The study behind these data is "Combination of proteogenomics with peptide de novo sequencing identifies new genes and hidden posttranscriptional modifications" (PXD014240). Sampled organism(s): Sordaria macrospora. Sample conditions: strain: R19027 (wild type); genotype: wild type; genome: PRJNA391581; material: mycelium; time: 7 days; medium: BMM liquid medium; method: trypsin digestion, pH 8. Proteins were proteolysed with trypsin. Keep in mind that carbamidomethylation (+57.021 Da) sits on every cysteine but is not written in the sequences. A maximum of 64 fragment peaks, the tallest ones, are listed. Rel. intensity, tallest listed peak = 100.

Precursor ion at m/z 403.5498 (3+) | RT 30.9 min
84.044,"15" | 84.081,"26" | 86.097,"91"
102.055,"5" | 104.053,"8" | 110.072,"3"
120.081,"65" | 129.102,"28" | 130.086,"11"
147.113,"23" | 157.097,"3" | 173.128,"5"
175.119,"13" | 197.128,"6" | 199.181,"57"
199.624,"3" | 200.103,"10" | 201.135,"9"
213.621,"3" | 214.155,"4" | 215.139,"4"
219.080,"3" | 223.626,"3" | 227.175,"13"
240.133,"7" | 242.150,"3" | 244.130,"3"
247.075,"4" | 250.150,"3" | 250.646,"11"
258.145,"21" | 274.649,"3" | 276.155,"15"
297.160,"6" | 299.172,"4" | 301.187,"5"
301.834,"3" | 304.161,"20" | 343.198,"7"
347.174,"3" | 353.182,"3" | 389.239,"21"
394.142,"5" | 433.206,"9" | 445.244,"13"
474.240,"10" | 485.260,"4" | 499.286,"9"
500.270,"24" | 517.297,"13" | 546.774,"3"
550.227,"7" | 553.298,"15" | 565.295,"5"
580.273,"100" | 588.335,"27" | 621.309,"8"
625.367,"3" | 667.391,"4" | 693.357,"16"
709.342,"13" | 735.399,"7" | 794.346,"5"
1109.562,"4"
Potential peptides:
  VKDMFAQIEK: very strong
PTMs: none
Elemental formula: C54H89N13O16S
Share of listed intensity explained: 56%
Protein's organism: Sordaria macrospora
Order taken from the database: K2-D3
Identified fragments:
147.11: y1
276.16: y2
389.24: y3
517.30: y4
588.34: y5
735.40: y6
1109.56: y9
343.20: b3
474.24: b4
621.31: b5
129.10: y1-H2O
130.09: y1-NH3
258.15: y2-H2O
499.29: y4-H2O
500.27: y4-NH3
250.15: y4-H2O++
546.77: y9-NH3++
200.10: internal-AQ
214.16: internal-QI-CO
219.08: internal-DM-CO
242.15: internal-QI
244.13: internal-KD
247.08: internal-DM
394.14: internal-DMF
84.04: immonium E-H2O
84.08: immonium K-NH3
86.10: immonium L/I
102.06: immonium E
104.05: immonium M
120.08: immonium F